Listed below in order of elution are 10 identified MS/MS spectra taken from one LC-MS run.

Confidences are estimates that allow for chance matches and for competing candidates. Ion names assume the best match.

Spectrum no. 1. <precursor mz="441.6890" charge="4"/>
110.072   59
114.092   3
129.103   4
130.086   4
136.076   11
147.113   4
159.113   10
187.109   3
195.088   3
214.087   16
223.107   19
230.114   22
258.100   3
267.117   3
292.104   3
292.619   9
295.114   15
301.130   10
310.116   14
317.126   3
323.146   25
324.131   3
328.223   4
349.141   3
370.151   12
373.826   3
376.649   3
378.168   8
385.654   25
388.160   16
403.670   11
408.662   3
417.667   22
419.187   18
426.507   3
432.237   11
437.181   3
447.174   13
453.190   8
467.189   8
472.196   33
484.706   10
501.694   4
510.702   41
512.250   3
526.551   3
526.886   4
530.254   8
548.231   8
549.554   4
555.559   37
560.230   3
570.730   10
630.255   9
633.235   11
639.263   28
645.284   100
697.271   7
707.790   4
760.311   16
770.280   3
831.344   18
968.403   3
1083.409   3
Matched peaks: 645.28 (y5), 110.07 (imm H), 555.56 (y14^3), 472.20 (y12^3), 639.26 (y11^2), 323.15 (y5^2), 831.34 (y7), 419.19 (y3), 760.31 (y6), 388.16 (int. SYH), 310.12 (int. HGN[Deamidated]), 447.17 (int. HHGN[Deamidated]), 370.15 (int. SYH-H2O), 136.08 (imm Y), 159.11 (a2), 570.73 (y10^2), 484.71 (y8^2), 301.13 (int. YH), 630.26 (y11-H2O^2), 548.23 (y4), 707.79 (y12^2), 526.89 (y13^3 isotope), 324.13 (int. N[Deamidated]HA), 195.09 (int. HG), 526.55 (y13^3), 373.83 (b10^3), 968.40 (y8), 512.25 (int. PEER), 187.11 (b2), 437.18 (prec-H2O^4), 560.23 (b10^2), 426.51 (y11^3)
Sequences that fit:
1) VSYHHGN[Deamidated]HADPEERD (99%)
Formula: C73H102N24O28; Calculated monoisotopic mass: 1762.7295 Da

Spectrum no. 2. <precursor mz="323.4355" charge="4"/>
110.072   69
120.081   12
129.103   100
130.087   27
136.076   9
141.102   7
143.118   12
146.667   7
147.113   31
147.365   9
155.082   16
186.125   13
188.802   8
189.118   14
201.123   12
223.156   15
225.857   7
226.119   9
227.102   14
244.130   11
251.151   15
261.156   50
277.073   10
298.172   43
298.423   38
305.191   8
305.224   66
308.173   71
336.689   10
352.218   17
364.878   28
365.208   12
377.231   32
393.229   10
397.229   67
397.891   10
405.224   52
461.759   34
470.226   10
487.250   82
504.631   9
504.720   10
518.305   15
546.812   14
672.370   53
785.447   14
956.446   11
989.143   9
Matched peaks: 129.10 (y1-H2O), 487.25 (y4), 308.17 (y5^2), 110.07 (imm H), 397.23 (y11^3), 672.37 (y6), 405.22 (int. PGLH), 261.16 (y2), 298.17 (y11^4), 298.42 (y11^4 isotope), 461.76 (y8^2), 147.11 (y1), 364.88 (y10^3), 130.09 (y1-NH3), 155.08 (int. PG), 223.16 (int. LH-CO), 251.15 (int. LH), 518.31 (y9^2), 546.81 (y10^2), 227.10 (int. PE), 785.45 (y7), 186.13 (int. GK), 244.13 (y4^2), 336.69 (y6^2), 470.23 (y4-NH3), 393.23 (y7^2)
Sequences that fit:
1) TPGLHIGKPENK (99%)
Formula: C57H95N17O17; Calculated monoisotopic mass: 1289.7092 Da

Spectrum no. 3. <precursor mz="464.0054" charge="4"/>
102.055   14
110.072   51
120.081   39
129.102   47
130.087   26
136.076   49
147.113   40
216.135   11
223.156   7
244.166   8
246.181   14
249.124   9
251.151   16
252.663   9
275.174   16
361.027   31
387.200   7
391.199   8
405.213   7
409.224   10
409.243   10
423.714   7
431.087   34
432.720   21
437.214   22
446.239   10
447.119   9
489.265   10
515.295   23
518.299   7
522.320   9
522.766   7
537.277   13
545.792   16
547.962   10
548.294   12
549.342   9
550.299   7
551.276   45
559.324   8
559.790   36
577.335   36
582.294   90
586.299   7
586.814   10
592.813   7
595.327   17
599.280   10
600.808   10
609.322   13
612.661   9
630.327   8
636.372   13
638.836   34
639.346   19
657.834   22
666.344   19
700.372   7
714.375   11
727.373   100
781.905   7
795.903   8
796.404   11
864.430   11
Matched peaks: 727.37 (y6), 582.29 (y10^2), 110.07 (imm H), 129.10 (y1-H2O), 147.11 (y1), 120.08 (imm F), 577.34 (b5), 638.84 (y11^2), 130.09 (y1-NH3), 515.30 (y4), 437.21 (int. GELH), 432.72 (y7^2), 251.15 (int. LH), 102.06 (imm E), 537.28 (b14^3), 216.14 (b2), 864.43 (y7), 489.27 (y8^2), 446.24 (b4-H2O), 549.34 (a5), 249.12 (int. TF), 244.17 (y2), 559.32 (b5-H2O), 630.33 (y5), 223.16 (int. LH-CO), 423.71 (y7-H2O^2)
Sequences that fit:
1) SKTFIIGELHPDDRPK (99%)
Formula: C83H133N23O25; Calculated monoisotopic mass: 1851.9843 Da

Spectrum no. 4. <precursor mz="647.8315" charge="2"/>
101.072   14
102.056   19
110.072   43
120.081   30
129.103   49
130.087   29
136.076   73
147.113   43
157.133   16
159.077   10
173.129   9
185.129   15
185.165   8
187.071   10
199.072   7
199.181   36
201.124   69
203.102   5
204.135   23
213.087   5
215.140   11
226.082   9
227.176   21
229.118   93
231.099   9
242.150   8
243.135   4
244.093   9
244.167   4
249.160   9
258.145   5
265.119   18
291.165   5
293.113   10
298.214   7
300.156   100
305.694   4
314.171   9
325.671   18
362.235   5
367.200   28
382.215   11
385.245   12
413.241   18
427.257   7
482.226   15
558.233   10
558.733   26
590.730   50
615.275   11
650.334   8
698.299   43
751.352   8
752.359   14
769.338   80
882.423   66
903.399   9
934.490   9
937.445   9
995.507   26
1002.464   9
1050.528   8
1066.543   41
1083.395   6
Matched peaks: 300.16 (b3), 229.12 (b2), 769.34 (y7), 136.08 (imm Y), 201.12 (a2), 882.42 (y8), 129.10 (y1-H2O), 147.11 (y1), 698.30 (y6), 1066.54 (y10), 199.18 (int. LL-CO), 130.09 (y1-NH3), 367.20 (y3), 995.51 (y9), 204.14 (y2), 227.18 (int. LL), 102.06 (imm E), 413.24 (b4), 157.13 (int. AL-CO), 185.13 (int. AL), 482.23 (y4), 385.25 (a4), 159.08 (int. AS), 314.17 (int. EAL), 427.26 (int. EALL), 298.21 (int. ALL)
Sequences that fit:
1) VEALLASEDYGK (99%)
Formula: C57H91N13O21; Calculated monoisotopic mass: 1293.6452 Da

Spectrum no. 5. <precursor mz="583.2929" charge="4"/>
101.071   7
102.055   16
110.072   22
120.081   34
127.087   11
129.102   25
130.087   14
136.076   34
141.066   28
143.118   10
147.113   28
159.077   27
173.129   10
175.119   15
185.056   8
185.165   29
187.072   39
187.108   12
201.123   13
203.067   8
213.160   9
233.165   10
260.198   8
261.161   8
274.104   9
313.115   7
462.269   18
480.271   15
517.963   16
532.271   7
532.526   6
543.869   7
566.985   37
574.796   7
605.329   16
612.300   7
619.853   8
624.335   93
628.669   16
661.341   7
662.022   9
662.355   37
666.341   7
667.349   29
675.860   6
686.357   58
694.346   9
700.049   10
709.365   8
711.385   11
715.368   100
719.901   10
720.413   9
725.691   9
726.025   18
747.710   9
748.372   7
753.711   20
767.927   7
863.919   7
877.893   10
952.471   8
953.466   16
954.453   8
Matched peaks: 715.37 (y21^3), 624.34 (y18^3), 686.36 (y20^3), 187.07 (b2), 566.99 (y16^3), 120.08 (imm F), 667.35 (y19^3), 159.08 (a2), 753.71 (y22^3), 605.33 (y17^3), 517.96 (y15^3), 102.06 (imm E), 175.12 (y1), 480.27 (y14^3), 711.39 (y14-NH3^2), 719.90 (y14^2), 233.17 (int. FL-CO), 274.10 (b3), 203.07 (int. DS), 185.06 (int. DS-H2O), 261.16 (int. FL), 619.85 (y12^2), 767.93 (y15-NH3^2), 313.12 (b4-H2O), 675.86 (y13-NH3^2)
Sequences that fit:
1) ADSGEGDFLAEGGGVRGPRVVER (99%)
Formula: C97H156N32O35; Calculated monoisotopic mass: 2329.1411 Da

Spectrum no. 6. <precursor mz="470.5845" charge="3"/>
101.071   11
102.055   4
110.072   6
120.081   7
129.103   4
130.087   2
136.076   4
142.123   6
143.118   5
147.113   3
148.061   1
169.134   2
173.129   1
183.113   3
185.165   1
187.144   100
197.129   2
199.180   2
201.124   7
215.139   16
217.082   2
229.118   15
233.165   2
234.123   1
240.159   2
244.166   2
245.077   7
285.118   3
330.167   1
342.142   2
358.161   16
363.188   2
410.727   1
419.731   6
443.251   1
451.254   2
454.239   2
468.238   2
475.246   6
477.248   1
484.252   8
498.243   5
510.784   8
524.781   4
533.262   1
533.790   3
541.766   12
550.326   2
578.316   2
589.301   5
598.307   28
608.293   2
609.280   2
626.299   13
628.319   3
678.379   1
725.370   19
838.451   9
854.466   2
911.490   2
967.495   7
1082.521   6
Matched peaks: 187.14 (a2), 598.31 (y10^2), 725.37 (y6), 358.16 (int. LDE), 215.14 (b2), 229.12 (int. LD), 626.30 (y5), 541.77 (y9^2), 101.07 (imm Q), 838.45 (y7), 484.25 (y8^2), 245.08 (int. DE), 201.12 (int. LD-CO), 967.50 (y8), 110.07 (imm H), 475.25 (y8-H2O^2), 1082.52 (y9), 419.73 (y7^2), 589.30 (y10-H2O^2), 498.24 (y4), 102.06 (imm E), 285.12 (y2), 342.14 (y3), 197.13 (b2-H2O), 217.08 (int. DE-CO), 363.19 (y6^2), 609.28 (y5-NH3), 608.29 (y5-H2O), 148.06 (y1), 443.25 (b4), 410.73 (y7-H2O^2)
Sequences that fit:
1) TILDELVQRGHE (99%)
Formula: C60H100N18O21; Calculated monoisotopic mass: 1408.7310 Da

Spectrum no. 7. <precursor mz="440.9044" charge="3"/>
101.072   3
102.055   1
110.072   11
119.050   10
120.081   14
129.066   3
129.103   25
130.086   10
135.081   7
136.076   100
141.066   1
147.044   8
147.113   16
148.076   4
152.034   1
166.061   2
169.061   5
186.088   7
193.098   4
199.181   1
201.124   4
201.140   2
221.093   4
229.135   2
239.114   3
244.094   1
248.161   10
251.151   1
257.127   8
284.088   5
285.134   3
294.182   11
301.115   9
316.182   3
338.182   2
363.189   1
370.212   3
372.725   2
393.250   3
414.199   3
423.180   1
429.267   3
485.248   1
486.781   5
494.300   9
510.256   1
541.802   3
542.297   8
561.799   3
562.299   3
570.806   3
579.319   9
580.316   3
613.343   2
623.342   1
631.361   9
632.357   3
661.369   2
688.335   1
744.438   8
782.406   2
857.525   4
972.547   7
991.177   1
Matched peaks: 136.08 (imm Y), 129.10 (y1-H2O), 147.11 (y1), 120.08 (imm F), 294.18 (y2), 110.07 (imm H), 130.09 (y1-NH3), 301.12 (int. GQD), 579.32 (y10^2), 631.36 (y5), 494.30 (y4), 542.30 (y9-NH3^2), 744.44 (y6), 972.55 (y8), 186.09 (int. GQ), 486.78 (y8^2), 193.10 (a2), 857.53 (y7), 221.09 (b2), 201.12 (int. TV), 541.80 (y9-H2O^2), 570.81 (y10-NH3^2), 393.25 (y3), 316.18 (y5^2), 239.11 (int. HT), 101.07 (imm Q), 429.27 (y7^2), 414.20 (int. GQDL), 372.73 (y6^2), 613.34 (y5-H2O), 338.18 (int. HTV), 485.25 (int. HTVF), 244.09 (int. QD), 251.15 (int. LH)
Sequences that fit:
1) YGQDLLHTVFK (99%)
Formula: C62H93N15O17; Calculated monoisotopic mass: 1319.6874 Da

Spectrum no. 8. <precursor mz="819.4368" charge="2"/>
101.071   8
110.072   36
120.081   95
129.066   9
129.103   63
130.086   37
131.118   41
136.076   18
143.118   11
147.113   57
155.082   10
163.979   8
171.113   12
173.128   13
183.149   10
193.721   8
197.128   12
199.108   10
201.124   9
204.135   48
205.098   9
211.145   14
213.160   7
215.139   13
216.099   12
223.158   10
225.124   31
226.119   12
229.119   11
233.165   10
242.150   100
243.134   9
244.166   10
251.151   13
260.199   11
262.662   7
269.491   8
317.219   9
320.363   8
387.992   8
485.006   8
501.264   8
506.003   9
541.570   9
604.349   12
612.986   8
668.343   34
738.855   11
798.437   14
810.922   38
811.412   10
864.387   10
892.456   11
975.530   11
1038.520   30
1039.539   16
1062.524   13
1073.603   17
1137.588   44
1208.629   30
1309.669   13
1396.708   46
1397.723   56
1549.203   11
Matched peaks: 242.15 (b2), 120.08 (imm F), 129.10 (y1-H2O), 147.11 (y1), 1397.72 (y13 isotope), 204.14 (y2), 1396.71 (y13), 1137.59 (y10), 810.92 (prec-NH3^2), 130.09 (y1-NH3), 668.34 (y6), 225.12 (b2-NH3), 1038.52 (y9), 1208.63 (y11), 1309.67 (y12), 171.11 (int. AV), 143.12 (int. AV-CO), 229.12 (int. VE), 892.46 (y8-NH3), 317.22 (y3), 201.12 (int. VE-CO), 101.07 (imm Q), 501.26 (b5)
Sequences that fit:
1) LQSTAVEQIGM[Oxidation]FLGK (99%)
Formula: C72H120N18O23S; Calculated monoisotopic mass: 1636.8494 Da

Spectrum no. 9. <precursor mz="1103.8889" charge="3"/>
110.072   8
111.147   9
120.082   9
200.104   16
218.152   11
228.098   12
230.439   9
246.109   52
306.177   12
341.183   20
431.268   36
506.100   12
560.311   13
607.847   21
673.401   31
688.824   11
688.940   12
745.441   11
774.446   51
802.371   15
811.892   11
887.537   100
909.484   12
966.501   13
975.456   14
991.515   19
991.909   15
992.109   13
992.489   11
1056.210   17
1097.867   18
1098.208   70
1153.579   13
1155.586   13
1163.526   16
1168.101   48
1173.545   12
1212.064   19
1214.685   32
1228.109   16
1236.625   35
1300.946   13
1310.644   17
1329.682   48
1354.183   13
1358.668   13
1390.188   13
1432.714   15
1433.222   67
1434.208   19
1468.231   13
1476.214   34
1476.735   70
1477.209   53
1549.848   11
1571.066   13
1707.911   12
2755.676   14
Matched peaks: 887.54 (y7), 1098.21 (prec-NH3^3), 246.11 (b3), 774.45 (y6), 1168.10 (y19^2), 431.27 (y3), 1236.63 (y20^2), 1476.21 (y25^2), 1214.69 (y10), 673.40 (y5), 607.85 (y10^2), 341.18 (b4-H2O), 1212.06 (b22^2), 991.52 (y16^2), 1097.87 (prec-H2O^3), 1310.64 (b24-NH3^2), 1228.11 (y20-NH3^2), 802.37 (b15^2), 1432.71 (y24^2), 975.46 (b10), 560.31 (y4), 909.48 (y15-NH3^2), 228.10 (b3-H2O), 120.08 (imm F), 110.07 (imm H)
Sequences that fit:
1) SGTISSASFHPQQFQYTLDNNVLTLEQRK (90%)
Formula: C145H225N41O48; Calculated monoisotopic mass: 3308.6426 Da

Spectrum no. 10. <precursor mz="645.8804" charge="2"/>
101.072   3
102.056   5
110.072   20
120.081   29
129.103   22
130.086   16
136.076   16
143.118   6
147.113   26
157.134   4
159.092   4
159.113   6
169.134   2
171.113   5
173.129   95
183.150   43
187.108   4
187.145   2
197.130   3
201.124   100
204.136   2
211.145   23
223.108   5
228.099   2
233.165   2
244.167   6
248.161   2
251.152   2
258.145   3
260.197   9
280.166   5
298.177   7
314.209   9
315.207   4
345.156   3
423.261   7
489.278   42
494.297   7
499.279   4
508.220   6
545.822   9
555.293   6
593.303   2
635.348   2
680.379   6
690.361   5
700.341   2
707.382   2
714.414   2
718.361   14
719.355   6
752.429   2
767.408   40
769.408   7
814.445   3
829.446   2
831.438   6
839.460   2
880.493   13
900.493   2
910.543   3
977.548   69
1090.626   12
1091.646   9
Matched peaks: 201.12 (b2), 173.13 (a2), 977.55 (y8), 183.15 (int. LP-CO), 489.28 (y8^2), 767.41 (y6), 147.11 (y1), 211.15 (int. LP), 129.10 (y1-H2O), 130.09 (y1-NH3), 136.08 (imm Y), 718.36 (int. PISWAY), 880.49 (y7), 1090.63 (y9), 545.82 (y9^2), 314.21 (b3), 260.20 (y2), 423.26 (y3), 494.30 (y4), 298.18 (int. PIS), 680.38 (y5), 508.22 (int. SWAY), 555.29 (int. PISWA), 280.17 (int. PIS-H2O), 159.09 (imm W), 345.16 (int. SWA)
Sequences that fit:
1) SILPISWAYIK (99%)
Formula: C64H99N13O15; Calculated monoisotopic mass: 1289.7384 Da

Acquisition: Organism(s): Homo sapiens. Sample conditions: method: Q Exactive, LC-MS/MS. The peptide ions were fragmented by HCD.